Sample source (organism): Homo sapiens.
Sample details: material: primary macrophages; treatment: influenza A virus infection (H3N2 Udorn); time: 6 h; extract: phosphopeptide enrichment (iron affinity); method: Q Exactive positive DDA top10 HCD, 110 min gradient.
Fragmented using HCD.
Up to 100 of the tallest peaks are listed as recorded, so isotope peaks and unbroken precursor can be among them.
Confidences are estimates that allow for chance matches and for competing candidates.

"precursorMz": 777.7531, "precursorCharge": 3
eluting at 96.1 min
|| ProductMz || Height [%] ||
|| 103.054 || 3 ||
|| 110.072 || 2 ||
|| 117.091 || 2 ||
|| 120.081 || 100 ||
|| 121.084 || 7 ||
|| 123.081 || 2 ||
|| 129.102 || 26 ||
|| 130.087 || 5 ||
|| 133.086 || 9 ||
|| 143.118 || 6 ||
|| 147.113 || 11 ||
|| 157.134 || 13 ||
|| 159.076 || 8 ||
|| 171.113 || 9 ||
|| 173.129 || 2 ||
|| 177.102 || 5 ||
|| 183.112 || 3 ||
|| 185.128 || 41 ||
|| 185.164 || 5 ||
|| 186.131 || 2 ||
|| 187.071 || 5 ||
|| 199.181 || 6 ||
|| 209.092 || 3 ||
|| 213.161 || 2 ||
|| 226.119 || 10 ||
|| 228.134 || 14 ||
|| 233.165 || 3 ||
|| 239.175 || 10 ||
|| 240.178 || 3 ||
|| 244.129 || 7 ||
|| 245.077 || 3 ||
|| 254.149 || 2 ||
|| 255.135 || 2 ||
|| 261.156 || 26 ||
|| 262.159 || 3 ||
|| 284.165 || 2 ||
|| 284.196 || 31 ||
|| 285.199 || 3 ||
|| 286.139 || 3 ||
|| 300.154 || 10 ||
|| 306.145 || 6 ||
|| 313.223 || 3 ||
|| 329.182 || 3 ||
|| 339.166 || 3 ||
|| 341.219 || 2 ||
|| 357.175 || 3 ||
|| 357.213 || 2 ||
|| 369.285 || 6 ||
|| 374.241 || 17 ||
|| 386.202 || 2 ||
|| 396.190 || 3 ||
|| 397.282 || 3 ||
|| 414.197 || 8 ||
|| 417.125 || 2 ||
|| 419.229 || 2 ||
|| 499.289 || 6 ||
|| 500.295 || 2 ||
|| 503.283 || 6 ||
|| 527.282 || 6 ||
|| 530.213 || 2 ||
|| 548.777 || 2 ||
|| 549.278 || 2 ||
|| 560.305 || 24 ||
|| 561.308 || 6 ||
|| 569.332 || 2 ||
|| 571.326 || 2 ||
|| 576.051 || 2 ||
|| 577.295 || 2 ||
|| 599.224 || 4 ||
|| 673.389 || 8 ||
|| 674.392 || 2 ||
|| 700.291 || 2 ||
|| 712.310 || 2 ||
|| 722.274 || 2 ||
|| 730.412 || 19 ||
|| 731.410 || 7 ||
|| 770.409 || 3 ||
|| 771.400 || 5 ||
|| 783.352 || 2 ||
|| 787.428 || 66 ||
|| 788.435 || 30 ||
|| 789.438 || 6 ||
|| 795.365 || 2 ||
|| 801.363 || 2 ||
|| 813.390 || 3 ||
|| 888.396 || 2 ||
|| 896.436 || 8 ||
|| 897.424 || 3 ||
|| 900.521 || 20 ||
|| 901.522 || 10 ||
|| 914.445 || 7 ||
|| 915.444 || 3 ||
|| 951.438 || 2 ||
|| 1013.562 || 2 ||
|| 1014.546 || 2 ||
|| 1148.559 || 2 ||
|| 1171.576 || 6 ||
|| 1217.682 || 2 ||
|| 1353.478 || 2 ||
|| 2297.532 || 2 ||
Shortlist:
  IAVIGDEDTVTGFLLGGIGELNK [very strong, 99%]
Modifications: none | Molecular formula: C104H171N25O35 | Theoretical neutral mass: 2330.2369 Da | Precursor mass error: +0.2 ppm | Intensity explained: 81% | From protein: V-type proton ATPase subunit F (ATP6V1F, Q16864) | Observed mass: 2330.237 Da
What each peak is:
imm F: 120.081
imm F isotope: 121.084
y1-H2O: 129.102
y1-NH3: 130.087
AV-CO internal: 143.118
y1: 147.113
a2: 157.134
TG internal: 159.076
AV internal: 171.113
b2: 185.128
VI-CO internal: 185.164
b2 isotope: 186.131
GE internal: 187.071
VI internal: 213.161
LN internal: 228.134
y2-NH3: 244.129
DE internal: 245.077
y2: 261.156
y2 isotope: 262.159
b3: 284.196
b3 isotope: 285.199
IGD internal: 286.139
IGE internal: 300.154
TGF internal: 306.145
ELN-H2O internal: 339.166
AVIG internal: 341.219
ELN internal: 357.175
y3-NH3: 357.213
a4: 369.285
y3: 374.241
b4: 397.282
GELN internal: 414.197
GDED internal: 417.125
TGFL internal: 419.229
y4: 503.283
y5: 560.305
y5 isotope: 561.308
b6: 569.332
y6: 673.389
y6 isotope: 674.392
y7: 730.412
y7 isotope: 731.410
y8-NH3: 770.409
y8: 787.428
y8 isotope: 788.435
y8 2nd isotope: 789.438
b8: 813.390
b9-H2O: 896.436
y9: 900.521
y9 isotope: 901.522
b9: 914.445
b9 isotope: 915.444
b12: 1171.576
y12: 1217.682